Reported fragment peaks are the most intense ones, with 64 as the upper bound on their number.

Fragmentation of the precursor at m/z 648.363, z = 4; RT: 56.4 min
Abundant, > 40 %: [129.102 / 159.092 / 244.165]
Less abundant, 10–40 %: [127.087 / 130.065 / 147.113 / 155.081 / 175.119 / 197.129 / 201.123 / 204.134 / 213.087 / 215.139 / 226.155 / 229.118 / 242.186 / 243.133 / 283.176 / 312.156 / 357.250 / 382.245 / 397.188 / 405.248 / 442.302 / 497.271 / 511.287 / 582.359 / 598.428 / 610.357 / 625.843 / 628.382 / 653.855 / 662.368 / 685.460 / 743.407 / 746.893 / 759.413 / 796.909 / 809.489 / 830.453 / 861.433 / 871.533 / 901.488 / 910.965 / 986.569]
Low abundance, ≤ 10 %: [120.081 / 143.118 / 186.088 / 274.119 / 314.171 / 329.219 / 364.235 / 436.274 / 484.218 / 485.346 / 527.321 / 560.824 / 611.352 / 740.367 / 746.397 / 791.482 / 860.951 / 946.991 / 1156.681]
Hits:
  GPKVDIKAPDVEGQGLDWSLKIPK, probability 99%
Mods: none; Bonds covered: 19 of 23; Species: Homo sapiens; Residues whose order the peaks leave open: G1-P2, K7-A8, P9-D10, E12-G13
Ions assigned:
- 147.11: y1
- 244.17: y2
- 357.25: y3
- 485.35: y4
- 598.43: y5
- 685.46: y6
- 871.53: y7
- 436.27: y7^2+
- 986.57: y8
- 1156.68: y10
- 155.08: b2
- 283.18: b3
- 382.25: b4
- 497.27: b5
- 610.36: b6
- 809.49: b8
- 405.25: b8^2+
- 511.29: b10^2+
- 560.82: b11^2+
- 653.86: b13^2+
- 746.40: b15^2+
- 129.10: y1-18
- 226.16: y2-18
- 662.37: y12-18^2+
- 364.24: b4-18
- 791.48: b8-18
- 127.09: a2
- 582.36: a6
- 186.09: int. GQ
- 201.12: int. SL
- 213.09: int. PD
- 229.12: int. DI
- 242.19: int. IK
- 274.12: int. WS
- 312.16: int. PDV
- 329.22: int. SLK
- 442.30: int. SLKI
- 159.09: imm W
- 746.89: b15^2+ isotope

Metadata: Taxon: Homo sapiens. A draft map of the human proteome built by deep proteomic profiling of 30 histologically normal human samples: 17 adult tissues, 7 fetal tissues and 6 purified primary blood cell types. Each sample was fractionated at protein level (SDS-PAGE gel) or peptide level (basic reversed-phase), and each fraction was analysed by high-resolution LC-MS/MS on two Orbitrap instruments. Experimental condition: clinical group: histologically normal; time: fetal; material: ovary; extract: basic reversed-phase peptide fractionation; method: basic reversed-phase fractionation, LTQ Orbitrap Elite; fraction: 18. Protease used: trypsin. The experiment used HCD for fragmentation.